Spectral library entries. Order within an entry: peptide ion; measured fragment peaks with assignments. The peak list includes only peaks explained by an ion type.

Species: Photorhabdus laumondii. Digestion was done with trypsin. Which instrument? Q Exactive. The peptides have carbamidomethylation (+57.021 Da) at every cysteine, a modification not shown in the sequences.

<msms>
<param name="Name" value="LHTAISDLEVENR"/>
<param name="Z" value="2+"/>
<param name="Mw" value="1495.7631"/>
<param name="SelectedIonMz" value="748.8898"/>
<MZ>110.072 175.119 223.156 239.114 251.151 289.162 290.162 334.188 352.198 405.225 418.204 423.235 508.324 517.272 518.315 536.319 646.318 683.342 692.348 738.377 739.884 759.401 874.430 961.460 1074.544 1145.582 1228.617 1246.630</MZ>
<rel_int>16 8 18 10 100 11 4 7 20 9 3 14 4 7 3 7 4 22 18 2 31 13 8 36 20 34 15 72</rel_int>
<annotation>"Imm-H" "y1" "a2" "int. HT" "b2" "y2" "y2 isotope" "b3-H2O" "b3" "b4-H2O" "y3" "b4" "a5" "y4" "b5-H2O" "b5" "y5" "y12-H2O 2+" "y12 2+" "b7" "precursor-H2O 2+" "y6" "y7" "y8" "y9" "y10" "y11-H2O" "y11"</annotation>
</msms>
Confidence: 99%

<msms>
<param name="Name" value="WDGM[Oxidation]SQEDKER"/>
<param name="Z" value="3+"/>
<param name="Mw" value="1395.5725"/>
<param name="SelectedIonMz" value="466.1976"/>
<MZ>102.055 159.092 175.119 304.161 320.090 394.181 432.256 437.206 437.704 446.211 460.525 487.729 510.724 516.243 519.729 547.285 548.243 573.755 596.744 597.245 605.755 658.314 676.324 804.372 891.418</MZ>
<rel_int>14 100 33 8 7 4 18 6 6 17 33 5 6 35 18 22 22 51 8 8 44 6 27 5 28</rel_int>
<annotation>"Imm-E" "Imm-W" "y1" "y2" "int. DGM[Oxidation]" "y6-NH3 2+" "y3" "y7-H2O 2+" "y7-NH3 2+" "y7 2+" "precursor-NH3 3+" "y8-CH4SO 2+" "y8-H2O 2+" "y9-CH4SO 2+" "y8 2+" "y4" "y9 2+" "y10-CH4SO 2+" "y10-H2O 2+" "y10-NH3 2+" "y10 2+" "y5-H2O" "y5" "y6" "y7"</annotation>
</msms>
Confidence: 99%

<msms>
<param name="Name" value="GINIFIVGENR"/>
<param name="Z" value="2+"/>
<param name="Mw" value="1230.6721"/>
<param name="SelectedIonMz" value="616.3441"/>
<MZ>86.097 87.056 120.081 143.118 171.113 175.119 200.140 228.135 233.165 261.159 285.156 289.162 341.220 370.245 375.204 398.239 418.204 475.227 517.315 528.286 545.311 557.270 574.295 687.379 817.420 834.447 947.530 948.545 1061.575</MZ>
<rel_int>71 19 18 37 30 8 32 17 10 5 78 13 8 12 8 11 3 32 3 5 5 3 46 52 3 100 14 6 14</rel_int>
<annotation>"Imm-L/I" "Imm-N" "Imm-F" "a2" "b2" "y1" "int. IN-CO" "int. IN" "int. IF-CO" "int. IF" "b3" "y2" "int. INI" "a4" "int. NIF" "b4" "y3" "y4" "a5" "b5-NH3" "b5" "y5-NH3" "y5" "y6" "y7-NH3" "y7" "y8" "y8 isotope" "y9"</annotation>
</msms>
Confidence: 99%

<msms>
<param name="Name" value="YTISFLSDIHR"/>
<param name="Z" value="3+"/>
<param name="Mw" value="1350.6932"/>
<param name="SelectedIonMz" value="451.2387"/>
<MZ>110.072 120.081 136.076 173.129 175.119 187.144 197.128 201.124 207.113 213.135 215.139 233.165 235.108 237.124 247.108 261.161 265.119 312.179 314.163 330.182 348.193 360.191 370.706 425.262 444.239 447.224 487.757 540.289 627.322 740.405 887.474 974.506</MZ>
<rel_int>3 100 72 7 14 25 2 7 20 3 7 6 12 25 6 2 11 8 3 6 4 2 4 14 3 2 7 10 41 23 11 22</rel_int>
<annotation>"Imm-H" "Imm-F" "Imm-Y" "int. IS-CO" "y1" "int. TI-CO" "int. TI-H2O" "int. IS" "int. SF-CO" "y3 2+" "int. TI" "int. FL-CO" "int. SF" "a2" "b2-H2O" "int. FL" "b2" "y2" "y5 2+" "int. ISF-H2O" "int. ISF" "b3-H2O" "y6 2+" "y3" "y7 2+" "b4-H2O" "y8 2+" "y4" "y5" "y6" "y7" "y8"</annotation>
</msms>
Confidence: 99%

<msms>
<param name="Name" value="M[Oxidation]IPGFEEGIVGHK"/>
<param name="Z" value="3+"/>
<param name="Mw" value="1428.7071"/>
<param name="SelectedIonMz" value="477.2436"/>
<MZ>102.056 110.072 120.081 129.103 130.086 143.118 147.113 155.082 171.113 195.088 233.132 261.127 284.172 302.150 341.192 370.209 431.192 440.262 498.270 536.775 576.295 585.302 610.370 617.259 627.320 721.403 739.411 868.452 1015.526 1072.543</MZ>
<rel_int>21 22 18 9 5 19 10 22 8 8 100 13 9 10 19 10 14 26 7 5 8 46 23 5 5 5 14 9 7 15</rel_int>
<annotation>"Imm-E" "Imm-H" "Imm-F" "y1-H2O" "y1-NH3" "int. GI-CO" "y1" "int. PG" "int. GI" "int. GH" "a2" "b2" "y2" "int. PGF" "y3" "y7 2+" "int. PGFE" "y4" "b5-CH4SO" "y10 2+" "y11-H2O 2+" "y11 2+" "y6" "int. PGFEEG" "b6-CH4SO" "y7-H2O" "y7" "y8" "y9" "y10"</annotation>
</msms>
Confidence: 99%